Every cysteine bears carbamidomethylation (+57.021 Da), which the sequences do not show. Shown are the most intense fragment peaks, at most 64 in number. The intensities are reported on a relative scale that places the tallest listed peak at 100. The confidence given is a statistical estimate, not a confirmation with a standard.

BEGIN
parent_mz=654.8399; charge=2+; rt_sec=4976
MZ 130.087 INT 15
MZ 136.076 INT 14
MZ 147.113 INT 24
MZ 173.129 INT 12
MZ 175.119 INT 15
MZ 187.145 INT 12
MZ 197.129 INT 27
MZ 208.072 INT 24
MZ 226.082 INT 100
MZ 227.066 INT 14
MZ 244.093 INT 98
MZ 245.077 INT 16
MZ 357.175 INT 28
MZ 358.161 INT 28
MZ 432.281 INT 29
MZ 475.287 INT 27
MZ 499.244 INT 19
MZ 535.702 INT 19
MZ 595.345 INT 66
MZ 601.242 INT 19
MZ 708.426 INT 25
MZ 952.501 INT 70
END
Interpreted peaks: y1-NH3+ 130.087, Imm-Y 136.076, y1+ 147.113, b2-H2O+ 226.082, b2-NH3+ 227.066, b2+ 244.093, int(DE) 245.077, b3+ 357.175, int(IDE) 358.161, y4+ 432.281, y5+ 595.345, b5+ 601.242, y6+ 708.426, y8+ 952.501
Possible peptides:
- [+27.9949]-SQIDELYATIK, probability 0.90
Formula: C58H93N13O21
Monoisotopic mass: 1307.6609 Da
Precursor error: +3.3 ppm
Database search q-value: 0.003
Neutral mass: 1307.665 Da
Order not fixed by the main ion series: S1-Q2, D4-E5, A8-I10

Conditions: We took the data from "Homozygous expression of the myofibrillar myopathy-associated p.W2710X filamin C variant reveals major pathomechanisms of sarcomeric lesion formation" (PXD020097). This one is from Mus musculus. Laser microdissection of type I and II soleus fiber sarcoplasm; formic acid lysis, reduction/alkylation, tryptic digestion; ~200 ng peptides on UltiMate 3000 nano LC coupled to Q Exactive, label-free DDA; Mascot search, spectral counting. The sample: material: soleus muscle fiber sarcoplasm, laser-microdissected; extract: tryptic digest. The protease here was trypsin. Which instrument? Q Exactive.